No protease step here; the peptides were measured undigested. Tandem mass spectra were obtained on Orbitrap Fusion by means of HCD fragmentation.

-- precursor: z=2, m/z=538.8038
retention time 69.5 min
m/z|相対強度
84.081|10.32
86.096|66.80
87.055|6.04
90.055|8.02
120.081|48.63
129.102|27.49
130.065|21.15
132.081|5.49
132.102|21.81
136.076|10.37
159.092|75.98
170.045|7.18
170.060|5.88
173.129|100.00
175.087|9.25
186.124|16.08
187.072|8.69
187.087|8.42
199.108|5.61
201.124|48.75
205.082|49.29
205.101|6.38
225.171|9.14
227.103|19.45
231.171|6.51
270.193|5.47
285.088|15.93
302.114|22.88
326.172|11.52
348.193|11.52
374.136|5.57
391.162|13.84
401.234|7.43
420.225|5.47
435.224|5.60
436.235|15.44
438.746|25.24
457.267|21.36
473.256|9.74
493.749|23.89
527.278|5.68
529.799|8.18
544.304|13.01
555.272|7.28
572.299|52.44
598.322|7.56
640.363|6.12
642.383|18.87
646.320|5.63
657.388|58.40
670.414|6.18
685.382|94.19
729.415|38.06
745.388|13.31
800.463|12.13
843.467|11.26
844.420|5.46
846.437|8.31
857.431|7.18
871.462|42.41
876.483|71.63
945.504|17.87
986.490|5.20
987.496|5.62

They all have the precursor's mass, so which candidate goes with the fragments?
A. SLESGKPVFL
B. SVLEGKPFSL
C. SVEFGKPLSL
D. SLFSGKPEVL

(D)
Matched b and y ions per candidate: 6 for A, 3 for B, 4 for C and 13 for D.

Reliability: 99%
Marked peaks:
173.129	a2
876.483	y8
86.096	L/I immonium
201.124	b2
120.081	F immonium
729.415	y7
438.746	y8 2+
132.102	y1
457.267	y4
642.383	y6
945.504	b9
326.172	int PEV
348.193	b3
84.081	K-NH3 immonium
473.256	b9 2+
846.437	b8
529.799	parent-H2O 2+
231.171	y2
435.224	b4
420.225	int FSGK
Likely interfering peptide: RIMGNIWDA, charge 2, m/z 538.27; its peaks: y1 90.055, y2 205.082, b2 270.193, y3 391.162, b3 401.234, b5 572.299, b6 685.382, b7 871.462, b8 986.490